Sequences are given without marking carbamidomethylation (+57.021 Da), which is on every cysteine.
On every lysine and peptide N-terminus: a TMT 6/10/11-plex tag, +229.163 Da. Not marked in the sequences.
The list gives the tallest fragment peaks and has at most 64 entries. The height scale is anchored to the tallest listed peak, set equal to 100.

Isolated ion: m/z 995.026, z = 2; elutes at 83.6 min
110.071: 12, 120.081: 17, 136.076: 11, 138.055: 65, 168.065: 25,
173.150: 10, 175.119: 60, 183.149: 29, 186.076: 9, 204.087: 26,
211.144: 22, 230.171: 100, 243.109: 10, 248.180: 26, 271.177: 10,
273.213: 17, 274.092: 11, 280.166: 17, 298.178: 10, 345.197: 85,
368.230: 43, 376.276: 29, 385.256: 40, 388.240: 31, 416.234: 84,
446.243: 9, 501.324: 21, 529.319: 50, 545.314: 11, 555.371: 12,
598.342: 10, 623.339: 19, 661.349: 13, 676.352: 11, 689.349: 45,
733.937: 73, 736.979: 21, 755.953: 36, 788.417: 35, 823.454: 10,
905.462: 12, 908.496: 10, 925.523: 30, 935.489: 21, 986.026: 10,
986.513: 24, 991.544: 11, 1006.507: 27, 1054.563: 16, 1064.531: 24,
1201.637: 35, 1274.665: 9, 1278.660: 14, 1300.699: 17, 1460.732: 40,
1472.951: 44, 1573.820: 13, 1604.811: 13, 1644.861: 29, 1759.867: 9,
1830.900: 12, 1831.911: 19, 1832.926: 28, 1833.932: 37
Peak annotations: {"y1": 175.119, "y3": 385.256, "y8": 925.523, "y9": 1054.563, "y10": 1201.637, "y11": 1300.699, "y12": 1460.732, "y13": 1573.820, "y14": 1644.861, "b1": 345.197, "b2": 416.234, "b3": 529.319, "b4": 689.349, "b5": 788.417, "b6": 935.489, "b7": 1064.531, "y2-17": 271.177, "y3-17": 368.230, "y8-17": 908.496, "a2": 388.240, "a3": 501.324, "p-18^2": 986.026, "p-17^2": 986.513, "int. LP-28": 183.149, "int. LP": 211.144, "int. QN": 243.109, "imm(F)": 120.081, "whole tag": 230.171}
Putative peptide: DAICVFEQNQGLPLR
Est. probability: 0.99
Modified residues: only the fixed ones
Elemental formula: C84[13C]4H142N23[15N]O26S
Calculated monoisotopic mass: 1988.0352 Da
Bonds covered: 9 of 14
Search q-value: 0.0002
Residues whose order the peaks leave open: Q8-L12, P13-L14

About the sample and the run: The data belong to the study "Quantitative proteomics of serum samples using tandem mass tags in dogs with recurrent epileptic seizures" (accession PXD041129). Sample organism: Canis lupus. Sample details: material: serum. The protein sample was treated with trypsin for digestion. Run on Q Exactive.